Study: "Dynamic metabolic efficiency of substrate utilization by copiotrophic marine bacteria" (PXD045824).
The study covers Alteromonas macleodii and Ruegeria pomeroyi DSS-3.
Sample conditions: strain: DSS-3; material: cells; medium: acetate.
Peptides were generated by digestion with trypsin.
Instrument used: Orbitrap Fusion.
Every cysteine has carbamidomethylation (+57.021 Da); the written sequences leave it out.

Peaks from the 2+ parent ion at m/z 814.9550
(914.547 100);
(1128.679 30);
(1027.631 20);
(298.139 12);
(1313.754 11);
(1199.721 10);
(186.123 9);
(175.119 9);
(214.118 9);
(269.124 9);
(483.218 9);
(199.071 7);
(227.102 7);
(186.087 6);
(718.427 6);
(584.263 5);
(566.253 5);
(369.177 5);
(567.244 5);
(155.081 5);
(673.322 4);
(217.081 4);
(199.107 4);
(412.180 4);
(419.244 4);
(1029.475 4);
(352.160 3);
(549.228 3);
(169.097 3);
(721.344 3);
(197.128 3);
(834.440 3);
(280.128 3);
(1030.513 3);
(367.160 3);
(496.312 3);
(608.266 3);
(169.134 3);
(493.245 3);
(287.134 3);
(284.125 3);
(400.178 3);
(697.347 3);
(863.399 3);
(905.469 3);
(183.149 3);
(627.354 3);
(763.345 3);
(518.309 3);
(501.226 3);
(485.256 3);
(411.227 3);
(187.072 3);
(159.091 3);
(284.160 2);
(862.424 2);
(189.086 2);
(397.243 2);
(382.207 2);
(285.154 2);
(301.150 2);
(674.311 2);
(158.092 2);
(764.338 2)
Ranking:
  ESVNATLPVSLVMIR (prob. 99%)
Modified residues: none
Chemical formula: C71H125N19O22S
Calculated mass: 1627.8967 Da
Error: -0.8 ppm
Bonds covered: 10 of 14
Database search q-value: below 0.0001
Taxon: Ruegeria pomeroyi
Measured neutral mass: 1627.895 Da
Fragment ions:
- 158.092: y1-NH3
- 169.134: internal PV-CO
- 175.119: y1
- 186.087: internal NA
- 186.123: internal VN-CO
- 189.086: a2
- 197.128: internal PV
- 199.071: b2-H2O
- 214.118: internal VN
- 217.081: b2
- 269.124: internal NAT-H2O
- 284.160: internal PVS
- 285.154: internal VNA
- 287.134: internal NAT
- 298.139: b3-H2O
- 301.150: internal SVN
- 397.243: internal LPVS
- 412.180: b4-H2O
- 419.244: y3
- 483.218: b5-H2O
- 496.312: internal PVSLV
- 501.226: b5
- 518.309: y4
- 584.263: b6-H2O
- 627.354: internal PVSLVM
- 697.347: b7-H2O
- 718.427: y6
- 914.547: y8
- 1027.631: y9
- 1128.679: y10
- 1199.721: y11
- 1313.754: y12